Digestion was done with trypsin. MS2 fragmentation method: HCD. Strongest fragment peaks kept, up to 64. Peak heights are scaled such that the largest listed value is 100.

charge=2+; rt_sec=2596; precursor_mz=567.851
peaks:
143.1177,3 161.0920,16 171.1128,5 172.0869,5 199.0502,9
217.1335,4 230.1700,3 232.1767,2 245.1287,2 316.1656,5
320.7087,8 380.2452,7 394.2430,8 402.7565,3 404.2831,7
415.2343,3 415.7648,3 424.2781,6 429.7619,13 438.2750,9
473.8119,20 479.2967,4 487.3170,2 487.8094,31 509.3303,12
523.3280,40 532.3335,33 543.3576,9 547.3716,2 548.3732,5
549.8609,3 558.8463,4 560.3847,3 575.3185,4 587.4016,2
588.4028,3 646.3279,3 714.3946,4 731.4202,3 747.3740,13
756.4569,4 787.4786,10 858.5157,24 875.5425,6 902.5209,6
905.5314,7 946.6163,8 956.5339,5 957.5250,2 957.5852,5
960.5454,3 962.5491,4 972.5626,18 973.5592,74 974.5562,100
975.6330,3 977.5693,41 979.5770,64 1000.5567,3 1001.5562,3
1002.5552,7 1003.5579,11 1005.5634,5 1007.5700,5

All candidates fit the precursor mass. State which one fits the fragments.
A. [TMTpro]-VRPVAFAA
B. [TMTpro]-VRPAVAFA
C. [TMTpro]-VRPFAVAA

C fits best. b and y ions matched: 7 for A, 5 for B and 10 for C.

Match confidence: 0.99
Labelled peaks: 523.3280 -> b7++ | 487.8094 -> b6++ | 858.5157 -> b5-NH3 | 161.0920 -> y2 | 429.7619 -> b5-NH3++ | 787.4786 -> b4-NH3 | 543.3576 -> b2-NH3 | 438.2750 -> b5++ | 394.2430 -> b4-NH3++ | 404.2831 -> b1 | 875.5425 -> b5 | 316.1656 -> int. PFA | 957.5852 -> b6-NH3 | 575.3185 -> y6 | 558.8463 -> prec-H2O++ | 479.2967 -> b6-NH3++ | 714.3946 -> y7-NH3 | 560.3847 -> b2 | 731.4202 -> y7 | 415.2343 -> int. PFAV | 402.7565 -> b4++